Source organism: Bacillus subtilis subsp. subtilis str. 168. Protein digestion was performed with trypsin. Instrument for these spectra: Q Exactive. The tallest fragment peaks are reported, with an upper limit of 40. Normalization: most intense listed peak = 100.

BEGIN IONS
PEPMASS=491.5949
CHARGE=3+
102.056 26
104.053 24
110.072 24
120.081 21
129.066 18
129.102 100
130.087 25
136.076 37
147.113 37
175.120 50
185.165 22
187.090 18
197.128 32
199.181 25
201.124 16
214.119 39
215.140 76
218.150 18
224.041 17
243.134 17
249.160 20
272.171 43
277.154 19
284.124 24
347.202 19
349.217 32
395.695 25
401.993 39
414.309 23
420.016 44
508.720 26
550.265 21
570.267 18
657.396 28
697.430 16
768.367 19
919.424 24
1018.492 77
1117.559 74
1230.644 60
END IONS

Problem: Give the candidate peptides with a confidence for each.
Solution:
1. EIIVVEGRDDTAR | almost certain

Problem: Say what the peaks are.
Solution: 102.056 -> a1+ | 175.120 -> y1+ | 215.140 -> a2+ | 243.134 -> b2+ | 347.202 -> y3+ | 395.695 -> y7++ | 919.424 -> y8+ | 1018.492 -> y9+ | 1117.559 -> y10+ | 1230.644 -> y11+